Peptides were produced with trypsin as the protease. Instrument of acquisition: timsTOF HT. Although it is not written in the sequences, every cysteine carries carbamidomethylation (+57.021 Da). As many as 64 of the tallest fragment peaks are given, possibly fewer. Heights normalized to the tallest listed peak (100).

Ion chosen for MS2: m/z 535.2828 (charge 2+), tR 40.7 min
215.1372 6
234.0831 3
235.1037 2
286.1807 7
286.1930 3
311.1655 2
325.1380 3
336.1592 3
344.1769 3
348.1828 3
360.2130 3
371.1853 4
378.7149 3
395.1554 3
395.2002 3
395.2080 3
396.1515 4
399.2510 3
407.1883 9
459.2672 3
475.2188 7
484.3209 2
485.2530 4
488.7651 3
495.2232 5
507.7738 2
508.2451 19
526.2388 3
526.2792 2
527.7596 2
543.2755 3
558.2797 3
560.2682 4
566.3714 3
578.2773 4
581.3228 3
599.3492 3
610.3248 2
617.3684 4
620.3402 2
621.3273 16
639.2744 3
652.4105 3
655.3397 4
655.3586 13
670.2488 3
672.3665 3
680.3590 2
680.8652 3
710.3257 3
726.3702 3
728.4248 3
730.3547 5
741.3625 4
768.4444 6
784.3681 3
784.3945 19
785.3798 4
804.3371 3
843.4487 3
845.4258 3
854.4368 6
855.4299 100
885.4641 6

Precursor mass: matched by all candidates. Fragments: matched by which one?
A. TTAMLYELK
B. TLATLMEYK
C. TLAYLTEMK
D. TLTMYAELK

Pick C, TLAYLTEMK. Matched b and y ions stand at 0 for A, 4 for B, 8 for C and 2 for D.

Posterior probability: 99%
Assignments: y3 +EMK at 407.1883, y4 +T at 508.2451, y5 +L at 621.3273, y5 2+ at 311.1655, y6 +Y at 784.3945, y7 +A at 855.4299, b2 +TL at 215.1372, b3 +A at 286.1807, parent-H2O 2+ at 526.2792, internal LTEM at 475.2188